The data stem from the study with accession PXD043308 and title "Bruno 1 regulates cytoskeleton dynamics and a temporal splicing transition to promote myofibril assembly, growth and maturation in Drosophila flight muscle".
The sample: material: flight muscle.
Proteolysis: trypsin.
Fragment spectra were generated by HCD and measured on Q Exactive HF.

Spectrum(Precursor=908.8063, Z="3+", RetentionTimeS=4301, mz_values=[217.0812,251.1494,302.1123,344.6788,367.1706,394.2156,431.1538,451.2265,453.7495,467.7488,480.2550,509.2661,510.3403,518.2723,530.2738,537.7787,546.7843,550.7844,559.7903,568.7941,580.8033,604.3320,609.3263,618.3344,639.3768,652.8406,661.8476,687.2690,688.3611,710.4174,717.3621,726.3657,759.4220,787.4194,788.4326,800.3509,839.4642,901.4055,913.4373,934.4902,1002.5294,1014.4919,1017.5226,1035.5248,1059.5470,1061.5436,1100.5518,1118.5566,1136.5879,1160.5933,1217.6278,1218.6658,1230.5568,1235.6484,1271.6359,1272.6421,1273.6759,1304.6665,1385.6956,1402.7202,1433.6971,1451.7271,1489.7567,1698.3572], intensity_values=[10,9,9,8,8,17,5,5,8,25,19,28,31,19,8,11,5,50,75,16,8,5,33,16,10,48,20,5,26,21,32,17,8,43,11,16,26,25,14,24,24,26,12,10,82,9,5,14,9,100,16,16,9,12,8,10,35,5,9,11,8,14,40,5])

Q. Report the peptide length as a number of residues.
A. It contains 25 residues.

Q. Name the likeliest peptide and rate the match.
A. GATHLAHVFTTVSEITGYEAEHLLK - very strong

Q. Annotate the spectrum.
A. 217.0812 is internal SE; 251.1494 is internal HL; 344.6788 is b7^2; 367.1706 is b4; 394.2156 is b8^2; 451.2265 is internal AEHL; 467.7488 is b9^2; 480.2550 is b5; 509.2661 is b10-18^2; 510.3403 is y4; 518.2723 is b10^2; 530.2738 is y9^2; 559.7903 is b11-18^2; 568.7941 is b11^2; 580.8033 is y10^2; 609.3263 is b12-18^2; 618.3344 is b12^2; 639.3768 is y5; 652.8406 is b13-18^2; 661.8476 is b13^2; 688.3611 is b7; 710.4174 is y6; 717.3621 is b14-18^2; 726.3657 is b14^2; 759.4220 is a8; 787.4194 is b8; 839.4642 is y7; 934.4902 is b9; 1002.5294 is y8; 1017.5226 is b10-18; 1035.5248 is b10; 1059.5470 is y9; 1118.5566 is b11-18; 1136.5879 is b11; 1160.5933 is y10; 1217.6278 is b12-18; 1235.6484 is b12; 1273.6759 is y11; 1304.6665 is b13-18; 1385.6956 is y12-17; 1402.7202 is y12; 1433.6971 is b14-18; 1451.7271 is b14; 1489.7567 is y13

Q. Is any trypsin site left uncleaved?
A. There are none.